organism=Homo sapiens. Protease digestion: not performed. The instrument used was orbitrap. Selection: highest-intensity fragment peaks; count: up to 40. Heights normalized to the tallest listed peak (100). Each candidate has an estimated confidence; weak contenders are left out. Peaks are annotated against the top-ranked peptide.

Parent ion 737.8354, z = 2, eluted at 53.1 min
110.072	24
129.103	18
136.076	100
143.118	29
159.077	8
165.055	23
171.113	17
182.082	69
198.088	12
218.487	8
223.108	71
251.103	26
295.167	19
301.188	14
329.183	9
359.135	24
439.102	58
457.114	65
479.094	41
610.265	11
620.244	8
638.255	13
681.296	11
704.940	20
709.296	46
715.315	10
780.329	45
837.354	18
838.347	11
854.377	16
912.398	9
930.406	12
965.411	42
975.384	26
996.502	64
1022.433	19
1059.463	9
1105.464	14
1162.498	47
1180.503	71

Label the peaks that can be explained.
110.072,immonium H
136.076,immonium Y
143.118,internal-GL-CO
159.077,internal-GT
171.113,internal-GL
182.082,y1
223.108,a2
251.103,b2
295.167,y2
329.183,internal-GTGL
610.265,a5
620.244,b5-H2O
638.255,b5
681.296,a6
709.296,b6
780.329,b7
837.354,b8
965.411,b9
1022.433,b10
1105.464,b11-H2O
1162.498,b12-H2O
1180.503,b12

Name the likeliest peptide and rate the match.
  SYYSHAAGQGTGLY - 0.99

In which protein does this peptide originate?
Transcription factor SOX-9 (SOX9, P48436), residues 450 to 463.

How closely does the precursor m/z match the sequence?
The deviation from the calculated m/z of 737.8335 is +2.6 ppm.

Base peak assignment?
The peak at m/z 136.076 is immonium Y: the immonium ion of tyrosine.

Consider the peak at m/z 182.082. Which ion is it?
m/z 182.082 corresponds to y1, i.e. the last residue (Y), charge 1+.